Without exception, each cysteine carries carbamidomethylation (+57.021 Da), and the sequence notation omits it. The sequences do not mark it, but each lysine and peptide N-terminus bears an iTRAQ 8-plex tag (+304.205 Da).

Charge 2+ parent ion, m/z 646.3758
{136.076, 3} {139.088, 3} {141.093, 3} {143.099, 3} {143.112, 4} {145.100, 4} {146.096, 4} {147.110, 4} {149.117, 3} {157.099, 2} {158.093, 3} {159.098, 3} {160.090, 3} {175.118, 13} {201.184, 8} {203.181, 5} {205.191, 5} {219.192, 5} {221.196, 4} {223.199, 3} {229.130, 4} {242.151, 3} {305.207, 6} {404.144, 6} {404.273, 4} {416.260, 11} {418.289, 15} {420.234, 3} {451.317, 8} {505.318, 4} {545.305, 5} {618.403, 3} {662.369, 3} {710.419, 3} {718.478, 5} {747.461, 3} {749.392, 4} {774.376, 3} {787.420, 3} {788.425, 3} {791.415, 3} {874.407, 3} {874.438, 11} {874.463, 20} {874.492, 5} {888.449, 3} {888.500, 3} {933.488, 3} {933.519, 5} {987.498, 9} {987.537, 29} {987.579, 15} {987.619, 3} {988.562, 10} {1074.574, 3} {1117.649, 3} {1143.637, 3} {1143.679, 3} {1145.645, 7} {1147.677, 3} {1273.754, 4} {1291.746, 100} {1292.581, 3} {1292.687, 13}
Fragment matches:
y1 +R	175.12
y4 +GLA	416.26
y5 +E	545.31
y7 +LE	787.42
y8 +S	874.46
b1 +L	418.29
b3 +SL	618.40
b4 +E	747.46
b6 +EG	933.52
b8 +LA	1117.65
y1-NH3	158.09
y2-NH3	229.13
parent	1291.75
Top candidate: LSLEEGLAR
Conf.: very strong, 99%
Mods: only the fixed ones | Calculated monoisotopic mass: 1290.7450 Da | Organism: Felis catus | Residues the ladder does not order: L7-A8

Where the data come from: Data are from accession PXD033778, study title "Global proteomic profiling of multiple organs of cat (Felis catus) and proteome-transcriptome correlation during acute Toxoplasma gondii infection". The sample analysed here came from Felis catus. Protease for the digest: trypsin. Which instrument? TripleTOF 5600.